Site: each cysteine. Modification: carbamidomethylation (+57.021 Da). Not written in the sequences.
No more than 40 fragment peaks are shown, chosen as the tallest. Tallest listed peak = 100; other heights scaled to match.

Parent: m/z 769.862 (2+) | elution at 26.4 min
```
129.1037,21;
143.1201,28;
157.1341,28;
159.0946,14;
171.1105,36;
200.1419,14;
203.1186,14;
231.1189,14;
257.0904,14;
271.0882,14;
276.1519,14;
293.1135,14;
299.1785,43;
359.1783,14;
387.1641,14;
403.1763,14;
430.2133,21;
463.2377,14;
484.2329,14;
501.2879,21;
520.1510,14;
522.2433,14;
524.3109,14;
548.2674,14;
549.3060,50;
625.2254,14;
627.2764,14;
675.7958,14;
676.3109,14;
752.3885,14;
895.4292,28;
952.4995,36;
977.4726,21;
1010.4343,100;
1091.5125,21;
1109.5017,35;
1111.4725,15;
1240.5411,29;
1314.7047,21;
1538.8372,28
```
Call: AVQMVDWCPTGFK
Reliability: 99%
Modifications: only the fixed ones
Chemical formula: C69H103N17O19S2
Monoisotopic mass: 1537.7058 Da
Matched intensity: 44%
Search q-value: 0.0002
Precursor neutral mass: 1537.709 Da
Residues the ladder does not order: A1-V2, W7-C8, P9-K13
Fragment annotation:
* 143.12 = a2
* 159.09 = immonium W
* 171.11 = b2
* 430.21 = b4
* 549.31 = y5
* 627.28 = b6-NH3
* 675.80 = y11-H2O²⁺
* 895.43 = y7
* 1010.43 = y8
* 1091.51 = y9-H2O
* 1109.50 = y9
* 1240.54 = y10

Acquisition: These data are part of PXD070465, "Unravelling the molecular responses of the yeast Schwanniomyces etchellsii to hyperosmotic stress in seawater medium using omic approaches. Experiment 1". Sample details: organism: Schwanniomyces etchellsii; strain: CECT 11406; material: yeast cells. Digestion enzyme: trypsin. Which instrument? TripleTOF 6600+.